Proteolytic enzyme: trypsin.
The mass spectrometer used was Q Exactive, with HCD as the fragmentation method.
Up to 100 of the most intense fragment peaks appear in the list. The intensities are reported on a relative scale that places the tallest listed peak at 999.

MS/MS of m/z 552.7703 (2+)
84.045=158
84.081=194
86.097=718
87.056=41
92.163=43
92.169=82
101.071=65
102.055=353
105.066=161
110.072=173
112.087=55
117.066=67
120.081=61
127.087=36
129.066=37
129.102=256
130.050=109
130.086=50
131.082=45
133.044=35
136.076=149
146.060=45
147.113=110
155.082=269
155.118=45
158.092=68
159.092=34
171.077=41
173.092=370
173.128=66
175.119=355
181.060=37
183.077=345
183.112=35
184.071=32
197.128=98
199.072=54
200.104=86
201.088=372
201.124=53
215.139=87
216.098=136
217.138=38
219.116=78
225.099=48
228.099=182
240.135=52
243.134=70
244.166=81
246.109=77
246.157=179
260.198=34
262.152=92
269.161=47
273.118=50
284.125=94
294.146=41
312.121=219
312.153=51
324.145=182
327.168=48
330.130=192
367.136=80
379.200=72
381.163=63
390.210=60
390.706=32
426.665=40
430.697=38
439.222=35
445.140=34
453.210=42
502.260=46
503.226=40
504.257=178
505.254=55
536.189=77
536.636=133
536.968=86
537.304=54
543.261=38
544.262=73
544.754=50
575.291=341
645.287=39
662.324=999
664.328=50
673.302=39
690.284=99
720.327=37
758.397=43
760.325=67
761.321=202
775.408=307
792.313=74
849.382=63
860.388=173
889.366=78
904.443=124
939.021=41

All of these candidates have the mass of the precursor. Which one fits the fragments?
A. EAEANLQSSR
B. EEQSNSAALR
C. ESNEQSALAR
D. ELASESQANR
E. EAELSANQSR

EAELSANQSR, option E. The b and y ions that match come to 6 for A, 1 for B, 2 for C, 3 for D and 10 for E.

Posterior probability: 0.99
Fragment ions:
  84.045 imm. E-H2O
  86.097 imm. L/I
  87.056 imm. N
  101.071 imm. Q
  102.055 a1
  112.087 imm. R-NH3
  158.092 y1-NH3
  173.092 a2
  173.128 internal LS-CO
  175.119 y1
  183.077 b2-H2O
  183.112 internal LS-H2O
  201.088 b2
  201.124 internal LS
  215.139 internal EL-CO
  216.098 internal QS
  243.134 internal EL
  262.152 y2
  273.118 internal SAN
  312.121 b3-H2O
  330.130 b3
  379.200 y7-H2O(2+)
  390.210 y3
  504.257 y4
  575.291 y5
  662.324 y6
  775.408 y7
  904.443 y8